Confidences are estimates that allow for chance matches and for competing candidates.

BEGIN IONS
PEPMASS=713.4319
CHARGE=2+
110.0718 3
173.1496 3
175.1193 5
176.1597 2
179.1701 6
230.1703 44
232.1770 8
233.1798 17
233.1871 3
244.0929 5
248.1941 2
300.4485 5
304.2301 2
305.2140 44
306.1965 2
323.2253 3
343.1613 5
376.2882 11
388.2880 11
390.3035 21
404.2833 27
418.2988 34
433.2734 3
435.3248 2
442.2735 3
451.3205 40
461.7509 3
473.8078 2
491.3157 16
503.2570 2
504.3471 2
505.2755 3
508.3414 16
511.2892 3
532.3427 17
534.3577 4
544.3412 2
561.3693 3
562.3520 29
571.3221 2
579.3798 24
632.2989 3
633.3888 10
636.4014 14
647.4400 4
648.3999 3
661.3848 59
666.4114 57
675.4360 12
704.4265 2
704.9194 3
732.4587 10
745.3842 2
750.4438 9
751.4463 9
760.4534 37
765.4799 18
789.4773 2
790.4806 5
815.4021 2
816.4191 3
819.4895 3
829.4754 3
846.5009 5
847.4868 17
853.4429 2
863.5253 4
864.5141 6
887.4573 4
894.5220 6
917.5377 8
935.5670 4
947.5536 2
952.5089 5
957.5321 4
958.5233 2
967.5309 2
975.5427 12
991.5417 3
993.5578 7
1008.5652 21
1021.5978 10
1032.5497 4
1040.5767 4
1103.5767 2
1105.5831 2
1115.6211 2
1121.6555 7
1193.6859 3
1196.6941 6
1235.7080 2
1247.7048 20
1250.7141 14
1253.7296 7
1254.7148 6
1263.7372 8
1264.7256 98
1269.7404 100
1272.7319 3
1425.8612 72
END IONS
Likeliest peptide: (tmtpro)-LNEVSQK(tmtpro)
P(correct): 99%
Modified residues: a TMTpro tag on the N-terminus and a TMTpro tag on K7
Calculated mass: 1424.8484 Da
Explained intensity: 47%
Cleavages seen: 6 of 6
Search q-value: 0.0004
Species: Homo sapiens
Peak labels:
- whole tag, 305.2140
- internal-NEV, 343.1613
- a1+, 390.3035
- b1+, 418.2988
- y1+, 451.3205
- a2+, 504.3471
- b2+, 532.3427
- y2-H2O+, 561.3693
- y2-NH3+, 562.3520
- y2+, 579.3798
- a3+, 633.3888
- y3-H2O+, 648.3999
- b3+, 661.3848
- y3+, 666.4114
- precursor-H2O++, 704.4265
- precursor-NH3++, 704.9194
- a4+, 732.4587
- b4+, 760.4534
- y4+, 765.4799
- a5+, 819.4895
- b5-H2O+, 829.4754
- b5+, 847.4868
- y5+, 894.5220
- a6+, 947.5536
- b6-H2O+, 957.5321
- b6-NH3+, 958.5233
- b6+, 975.5427
- y6-NH3+, 991.5417
- y6+, 1008.5652
- precursor+, 1425.8612

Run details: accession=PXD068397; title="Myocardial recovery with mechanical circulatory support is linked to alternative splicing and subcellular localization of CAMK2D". The sample was taken from Homo sapiens. Digestion: trypsin. The instrument in this experiment was Q Exactive HF-X. Fragments with a clear isotope pattern were recalculated as singly charged ions.